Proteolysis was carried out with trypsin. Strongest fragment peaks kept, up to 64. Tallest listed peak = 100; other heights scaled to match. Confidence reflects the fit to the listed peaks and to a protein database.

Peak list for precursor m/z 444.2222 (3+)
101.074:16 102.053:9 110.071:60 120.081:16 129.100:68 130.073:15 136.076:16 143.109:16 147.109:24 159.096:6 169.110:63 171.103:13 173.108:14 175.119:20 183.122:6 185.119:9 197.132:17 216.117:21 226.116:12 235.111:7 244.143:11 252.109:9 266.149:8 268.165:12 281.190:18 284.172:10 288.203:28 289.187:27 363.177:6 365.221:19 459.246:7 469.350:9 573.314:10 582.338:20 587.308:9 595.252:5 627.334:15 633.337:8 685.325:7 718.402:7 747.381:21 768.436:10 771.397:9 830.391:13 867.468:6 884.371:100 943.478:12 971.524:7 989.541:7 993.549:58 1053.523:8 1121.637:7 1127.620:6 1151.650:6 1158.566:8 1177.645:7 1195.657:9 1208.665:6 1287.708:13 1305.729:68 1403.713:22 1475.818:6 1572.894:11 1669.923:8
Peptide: TASQLQDQFHR
P(correct): 85%
Mods: none
Precursor error: +1.7 ppm
Bond coverage: 6 of 10
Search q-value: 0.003
Precursor neutral mass: 1329.645 Da
Specificity: one end was not made by the enzyme
Order taken from the database: T1-A2, S3-Q4, Q6-D7, F9-H10
Explained peaks: y1 (175.12); y3 (459.25); y4 (587.31); y6 (830.39); y7 (943.48); y9 (1158.57); y8-H2O (1053.52); imm(H) (110.07); imm(F) (120.08)